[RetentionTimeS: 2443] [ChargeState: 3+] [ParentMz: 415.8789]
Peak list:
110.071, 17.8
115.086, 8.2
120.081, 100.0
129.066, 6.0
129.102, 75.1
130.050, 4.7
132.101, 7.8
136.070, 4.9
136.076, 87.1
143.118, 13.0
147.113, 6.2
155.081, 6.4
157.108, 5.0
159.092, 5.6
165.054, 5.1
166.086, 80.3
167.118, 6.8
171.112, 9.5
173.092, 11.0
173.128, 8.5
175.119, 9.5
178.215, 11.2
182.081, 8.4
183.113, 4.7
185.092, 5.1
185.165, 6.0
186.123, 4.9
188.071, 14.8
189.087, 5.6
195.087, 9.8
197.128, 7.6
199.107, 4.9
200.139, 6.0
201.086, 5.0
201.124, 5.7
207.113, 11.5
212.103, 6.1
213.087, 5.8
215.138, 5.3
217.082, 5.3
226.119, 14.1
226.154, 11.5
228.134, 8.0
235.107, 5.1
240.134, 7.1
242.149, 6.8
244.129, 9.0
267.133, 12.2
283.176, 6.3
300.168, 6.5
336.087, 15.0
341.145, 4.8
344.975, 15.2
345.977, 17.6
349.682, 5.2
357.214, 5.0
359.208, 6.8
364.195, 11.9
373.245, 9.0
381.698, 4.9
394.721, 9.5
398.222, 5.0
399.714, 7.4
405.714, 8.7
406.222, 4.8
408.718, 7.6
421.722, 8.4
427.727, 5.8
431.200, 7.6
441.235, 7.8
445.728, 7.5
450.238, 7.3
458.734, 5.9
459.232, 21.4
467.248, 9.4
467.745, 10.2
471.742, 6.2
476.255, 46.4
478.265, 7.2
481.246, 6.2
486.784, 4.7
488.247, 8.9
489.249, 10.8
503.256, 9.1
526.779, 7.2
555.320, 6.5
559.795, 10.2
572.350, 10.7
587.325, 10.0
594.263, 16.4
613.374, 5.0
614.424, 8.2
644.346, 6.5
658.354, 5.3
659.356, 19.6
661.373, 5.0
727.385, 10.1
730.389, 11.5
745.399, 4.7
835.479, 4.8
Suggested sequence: RSTNKGTAYTF, secure
Calculated monoisotopic mass: 1244.6149 Da; Explained intensity: 32%; Cleavages seen: 7 of 10; Protein match: Probable ATP-dependent RNA helicase DDX17 (DDX17, Q92841); Position in protein: 511-521
Labelled peaks: {"immonium F": 120.081, "immonium Y": 136.076, "y1": 166.086, "y2": 267.133, "int(NKG)": 300.168, "b7-H2O 2+": 364.195, "b8-H2O 2+": 399.714, "b8 2+": 408.718, "b4": 459.232, "b9-H2O 2+": 481.246, "b5": 587.325, "b6": 644.346, "b7-H2O": 727.385, "b7": 745.399}

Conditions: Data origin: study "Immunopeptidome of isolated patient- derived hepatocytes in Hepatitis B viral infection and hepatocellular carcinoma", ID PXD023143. Material from Homo sapiens was analysed. Experimental condition: extract: HLA-I bound peptides (immunoprecipitation). Note that the peptides were measured with no protease digestion. Fragment spectra were generated by HCD and measured on Orbitrap Fusion Lumos.